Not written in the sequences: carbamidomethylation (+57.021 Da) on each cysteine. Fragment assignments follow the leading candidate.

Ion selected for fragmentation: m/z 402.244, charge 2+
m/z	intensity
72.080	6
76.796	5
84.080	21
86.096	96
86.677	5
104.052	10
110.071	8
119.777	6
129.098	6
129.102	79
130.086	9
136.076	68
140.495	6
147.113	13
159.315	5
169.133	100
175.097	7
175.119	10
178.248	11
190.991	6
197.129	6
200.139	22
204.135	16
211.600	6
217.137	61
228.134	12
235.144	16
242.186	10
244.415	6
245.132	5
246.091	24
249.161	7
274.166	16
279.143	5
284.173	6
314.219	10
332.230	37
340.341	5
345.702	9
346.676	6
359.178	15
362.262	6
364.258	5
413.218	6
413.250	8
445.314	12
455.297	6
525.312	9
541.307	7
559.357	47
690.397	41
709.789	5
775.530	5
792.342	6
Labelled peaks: 84.080 Imm-K-NH3, 86.096 Imm-L/I, 104.052 Imm-M, 129.102 y1-H2O+, 130.086 y1-NH3+, 147.113 y1+, 204.135 y2+, 217.137 a2+, 245.132 b2+, 314.219 y3-H2O+, 332.230 y3+, 345.702 y6++, 359.178 b3+, 413.250 internal NIKG, 445.314 y4+, 559.357 y5+, 690.397 y6+
What it could be:
1. LMNIKGK, probability 99%
PTMs: none
Matched intensity: 52%
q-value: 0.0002
Protein match: succinate dehydrogenase (sdhA, A0A0S3UKA6)
Protein positions: 510-516
Order not shown by the fragments: none

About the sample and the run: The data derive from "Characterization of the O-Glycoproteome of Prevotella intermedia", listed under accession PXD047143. The biological material was derived from Prevotella intermedia ATCC 25611 = DSM 20706. The sample: strain: ATCC 25611. Cleaved with trypsin. The measurements were made on Orbitrap Fusion Lumos.